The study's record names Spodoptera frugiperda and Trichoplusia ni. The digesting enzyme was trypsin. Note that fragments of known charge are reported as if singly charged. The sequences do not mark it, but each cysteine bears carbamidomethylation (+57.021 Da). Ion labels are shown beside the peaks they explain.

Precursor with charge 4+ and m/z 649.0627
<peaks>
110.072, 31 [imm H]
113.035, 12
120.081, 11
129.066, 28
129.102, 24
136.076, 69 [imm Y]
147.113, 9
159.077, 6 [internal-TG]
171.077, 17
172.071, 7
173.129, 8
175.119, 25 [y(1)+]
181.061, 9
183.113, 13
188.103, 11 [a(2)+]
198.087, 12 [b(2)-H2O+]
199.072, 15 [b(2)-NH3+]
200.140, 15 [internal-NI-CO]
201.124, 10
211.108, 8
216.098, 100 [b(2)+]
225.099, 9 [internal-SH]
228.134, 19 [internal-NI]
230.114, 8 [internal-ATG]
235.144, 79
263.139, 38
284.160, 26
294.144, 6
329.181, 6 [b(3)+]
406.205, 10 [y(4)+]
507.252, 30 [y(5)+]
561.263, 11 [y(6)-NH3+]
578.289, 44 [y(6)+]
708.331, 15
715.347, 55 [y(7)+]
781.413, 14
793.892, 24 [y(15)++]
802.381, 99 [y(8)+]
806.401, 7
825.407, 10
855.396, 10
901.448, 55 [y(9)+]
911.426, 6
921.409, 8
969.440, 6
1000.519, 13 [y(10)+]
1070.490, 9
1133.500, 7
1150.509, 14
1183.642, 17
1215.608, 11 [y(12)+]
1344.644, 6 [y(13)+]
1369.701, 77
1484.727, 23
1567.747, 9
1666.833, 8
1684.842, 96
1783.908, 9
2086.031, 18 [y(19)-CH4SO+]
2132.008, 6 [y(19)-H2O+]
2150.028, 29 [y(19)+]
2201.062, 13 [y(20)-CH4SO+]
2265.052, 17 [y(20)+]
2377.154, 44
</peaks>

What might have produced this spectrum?
#1 TNIDYRPM(ox)ELETNVVSHATGSSR	0.99